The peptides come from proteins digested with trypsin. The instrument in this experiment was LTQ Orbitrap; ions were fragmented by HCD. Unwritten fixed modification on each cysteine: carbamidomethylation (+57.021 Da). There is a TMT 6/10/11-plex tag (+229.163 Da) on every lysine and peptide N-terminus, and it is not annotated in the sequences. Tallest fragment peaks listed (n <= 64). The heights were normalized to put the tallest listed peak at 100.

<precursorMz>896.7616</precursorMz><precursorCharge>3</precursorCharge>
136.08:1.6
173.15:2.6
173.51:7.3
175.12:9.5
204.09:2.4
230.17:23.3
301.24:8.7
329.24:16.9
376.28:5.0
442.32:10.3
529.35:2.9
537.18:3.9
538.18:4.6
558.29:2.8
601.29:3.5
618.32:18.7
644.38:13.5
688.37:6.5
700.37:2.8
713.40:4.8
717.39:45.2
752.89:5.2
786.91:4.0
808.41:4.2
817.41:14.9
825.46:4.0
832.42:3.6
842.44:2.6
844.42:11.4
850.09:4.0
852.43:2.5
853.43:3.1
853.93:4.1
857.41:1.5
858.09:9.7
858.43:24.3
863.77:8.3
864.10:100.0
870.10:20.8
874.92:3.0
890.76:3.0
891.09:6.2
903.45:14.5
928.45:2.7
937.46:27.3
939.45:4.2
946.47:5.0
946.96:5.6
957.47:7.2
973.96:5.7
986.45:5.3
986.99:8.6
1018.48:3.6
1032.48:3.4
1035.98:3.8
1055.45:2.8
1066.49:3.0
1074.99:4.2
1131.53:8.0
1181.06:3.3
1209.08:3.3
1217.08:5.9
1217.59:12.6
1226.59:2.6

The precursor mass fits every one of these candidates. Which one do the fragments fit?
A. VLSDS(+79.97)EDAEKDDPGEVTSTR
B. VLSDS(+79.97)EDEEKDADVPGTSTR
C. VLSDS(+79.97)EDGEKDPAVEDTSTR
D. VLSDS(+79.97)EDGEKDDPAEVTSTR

B fits best. Tally of matched b and y ions: 10 for A, 18 for B, 10 for C and 10 for D.

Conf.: 0.99
Peaks accounted for: 175.12 -> y_1+, 230.17 -> intact tag, 301.24 -> a_1+, 329.24 -> b_1+, 442.32 -> b_2+, 529.35 -> b_3+, 601.29 -> y_6-NH3+, 618.32 -> y_6+, 644.38 -> b_4+, 688.37 -> y_11++, 700.37 -> y_7-NH3+, 713.40 -> b_5-H3PO4+, 717.39 -> y_7+, 752.89 -> y_12++, 786.91 -> b_10-H3PO4++, 808.41 -> y_13-H2O++, 817.41 -> y_13++, 832.42 -> y_8+, 842.44 -> b_6-H3PO4+, 844.42 -> b_11-H3PO4++, 864.10 -> precursor-H3PO4+++, 874.92 -> y_14++, 890.76 -> precursor-H2O+++, 891.09 -> precursor-NH3+++, 903.45 -> y_9+, 937.46 -> b_13-H3PO4++, 939.45 -> y_15++, 957.47 -> b_7-H3PO4+, 973.96 -> y_16-H3PO4++, 986.45 -> b_13++, 986.99 -> b_14-H3PO4++, 1018.48 -> y_10+, 1035.98 -> b_14++, 1055.45 -> b_7+, 1074.99 -> y_18-H3PO4++, 1131.53 -> y_19-H3PO4++